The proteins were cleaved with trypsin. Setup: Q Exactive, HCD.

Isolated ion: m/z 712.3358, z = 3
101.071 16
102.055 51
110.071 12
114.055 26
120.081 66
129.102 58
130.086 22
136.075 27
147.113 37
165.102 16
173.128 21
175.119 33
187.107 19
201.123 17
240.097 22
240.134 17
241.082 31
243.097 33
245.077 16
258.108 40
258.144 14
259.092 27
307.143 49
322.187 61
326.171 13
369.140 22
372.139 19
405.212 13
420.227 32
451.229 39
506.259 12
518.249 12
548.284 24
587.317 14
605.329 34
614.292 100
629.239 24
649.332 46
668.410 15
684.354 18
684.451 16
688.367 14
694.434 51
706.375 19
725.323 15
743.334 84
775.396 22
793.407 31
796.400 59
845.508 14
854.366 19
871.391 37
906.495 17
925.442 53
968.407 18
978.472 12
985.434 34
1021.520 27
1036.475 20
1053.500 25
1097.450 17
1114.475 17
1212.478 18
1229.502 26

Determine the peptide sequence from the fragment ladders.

Given a precursor m/z of 712.3358 and a charge of 3+, the neutral mass equals 2133.986 Da.

y ladder as read from the C-terminus, with water plus a proton (19.018) as the base:
y1 175.119: +156.101 = R
y2 322.187: +147.068 = F
y3 451.229: +129.042 = E
y4 614.292: +163.063 = Y
y5 743.334: +129.042 = E
y6 871.391: +128.057 = Q
y7 985.434: +114.043 = N
y8 1114.475: +129.041 = E
y9 1229.502: +115.027 = D
Beyond the last y ion, up to the whole peptide (MH+): 905.49 = a gap, not read here

In the b series, reading runs from the N-terminus and begins at a proton (1.007):
b2 258.144: +257.137 = a mass that would fit E + K, or R + T
b3 405.212: +147.068 = F
b4 506.259: +101.047 = T
b5 605.329: +99.070 = V
b6 706.375: +101.046 = T
b7 793.407: +87.032 = S
b8 906.495: +113.088 = L/I
b9 1021.520: +115.025 = D

Partial sequence: [257.137]FTVTSLDENQEYEFR. Mass does not tell L from I, so L stands for either.

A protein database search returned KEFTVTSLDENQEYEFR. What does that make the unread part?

257.137 Da is KE, whose residues add up to 257.138.
Whole peptide: calculated 2133.985 Da, measured 2133.986.

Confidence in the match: secure
What each peak is: 101.071 (imm(Q)), 102.055 (imm(E)), 120.081 (imm(F)), 136.075 (imm(Y)), 173.128 (internal TV-28), 175.119 (y(1)), 201.123 (internal TV), 240.097 (internal QE-18), 240.134 (b(2)-18), 245.077 (internal DE), 258.108 (internal QE), 258.144 (b(2)), 322.187 (y(2)), 405.212 (b(3)), 451.229 (y(3)), 506.259 (b(4)), 587.317 (b(5)-18), 605.329 (b(5)), 614.292 (y(4)), 688.367 (b(6)-18), 706.375 (b(6)), 725.323 (y(5)-18), 743.334 (y(5)), 775.396 (b(7)-18), 793.407 (b(7)), 854.366 (y(6)-17), 871.391 (y(6)), 906.495 (b(8)), 968.407 (y(7)-17), 985.434 (y(7)), 1021.520 (b(9)), 1097.450 (y(8)-17), 1114.475 (y(8)), 1212.478 (y(9)-17), 1229.502 (y(9))